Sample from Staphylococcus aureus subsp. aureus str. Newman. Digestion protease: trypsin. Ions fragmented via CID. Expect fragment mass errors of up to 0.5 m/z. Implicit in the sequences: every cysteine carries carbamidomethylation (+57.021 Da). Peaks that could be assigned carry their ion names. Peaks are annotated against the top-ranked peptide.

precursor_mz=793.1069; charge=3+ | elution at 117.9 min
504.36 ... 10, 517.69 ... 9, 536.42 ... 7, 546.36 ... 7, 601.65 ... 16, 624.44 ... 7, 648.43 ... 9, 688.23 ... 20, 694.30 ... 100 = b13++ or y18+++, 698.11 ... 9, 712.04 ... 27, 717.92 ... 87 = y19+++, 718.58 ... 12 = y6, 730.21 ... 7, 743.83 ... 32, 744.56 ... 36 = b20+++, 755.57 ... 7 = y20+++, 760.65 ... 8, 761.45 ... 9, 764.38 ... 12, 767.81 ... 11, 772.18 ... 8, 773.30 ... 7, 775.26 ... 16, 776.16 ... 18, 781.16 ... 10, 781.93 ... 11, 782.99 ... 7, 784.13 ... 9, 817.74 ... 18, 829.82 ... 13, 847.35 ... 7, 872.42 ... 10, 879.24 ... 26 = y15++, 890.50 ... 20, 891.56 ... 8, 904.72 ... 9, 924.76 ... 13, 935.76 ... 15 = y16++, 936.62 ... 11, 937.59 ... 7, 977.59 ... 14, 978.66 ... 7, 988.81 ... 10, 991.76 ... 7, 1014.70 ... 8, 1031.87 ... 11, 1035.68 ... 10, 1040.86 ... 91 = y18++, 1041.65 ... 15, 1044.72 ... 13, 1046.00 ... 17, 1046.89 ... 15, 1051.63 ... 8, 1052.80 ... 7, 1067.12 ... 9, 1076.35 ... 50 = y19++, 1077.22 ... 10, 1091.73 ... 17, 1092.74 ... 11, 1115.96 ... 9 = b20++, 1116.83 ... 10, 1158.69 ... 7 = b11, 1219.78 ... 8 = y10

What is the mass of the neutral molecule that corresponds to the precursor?
Take the m/z, subtract 1.00728, multiply what remains by 3, and you get 2376.299 Da.

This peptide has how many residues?
A total of 21 residues.

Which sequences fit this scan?
LLAPILVHTAEEVWSHTPHVK [very high, 99%]